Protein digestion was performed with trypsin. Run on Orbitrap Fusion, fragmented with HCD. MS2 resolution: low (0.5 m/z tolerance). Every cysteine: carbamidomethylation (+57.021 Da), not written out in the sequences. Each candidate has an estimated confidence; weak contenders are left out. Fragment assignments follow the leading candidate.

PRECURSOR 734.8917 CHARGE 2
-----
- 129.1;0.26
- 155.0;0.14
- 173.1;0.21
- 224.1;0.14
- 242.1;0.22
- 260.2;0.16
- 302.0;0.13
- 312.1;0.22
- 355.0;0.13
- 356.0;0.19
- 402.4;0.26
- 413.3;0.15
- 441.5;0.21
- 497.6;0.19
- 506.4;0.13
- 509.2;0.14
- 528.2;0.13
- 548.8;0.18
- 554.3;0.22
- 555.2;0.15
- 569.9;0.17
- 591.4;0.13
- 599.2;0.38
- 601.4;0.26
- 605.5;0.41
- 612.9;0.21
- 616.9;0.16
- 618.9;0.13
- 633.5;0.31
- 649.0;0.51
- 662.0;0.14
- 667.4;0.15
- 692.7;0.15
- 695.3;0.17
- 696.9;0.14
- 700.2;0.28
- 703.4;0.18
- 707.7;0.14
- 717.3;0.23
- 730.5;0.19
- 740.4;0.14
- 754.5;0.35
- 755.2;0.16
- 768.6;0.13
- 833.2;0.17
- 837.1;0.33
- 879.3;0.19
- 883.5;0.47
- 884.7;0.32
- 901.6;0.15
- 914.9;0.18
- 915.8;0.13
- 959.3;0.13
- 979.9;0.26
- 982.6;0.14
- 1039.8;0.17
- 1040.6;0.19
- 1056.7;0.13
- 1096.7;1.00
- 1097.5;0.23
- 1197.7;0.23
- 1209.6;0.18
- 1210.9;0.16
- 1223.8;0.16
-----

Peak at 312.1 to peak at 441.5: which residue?
For a gap of 129.4, the match is glutamate (E), with residue mass 129.0.

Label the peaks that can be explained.
y2 312.1; y3 441.5; y4 554.3; y5 667.4; y6 754.5; y7 883.5; y8 982.6; y9 1039.8; y10 1096.7; y11 1209.6; y11++ 605.5; y12++ 649.0; b2 173.1; b3 260.2; b2-H2O 155.0; b3-H2O 242.1; a5 402.4; y7 isotope 884.7; y10 isotope 1097.5

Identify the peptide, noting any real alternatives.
{"ATSLGGVESLIEHR": "99%"}

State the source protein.
Putative cystathionine gamma-synthase, PLP-dependent (MetB) (TK0001_2924, A0A2N9AQA8), residues 353 to 366 (not unique: other genes encoding it, 1).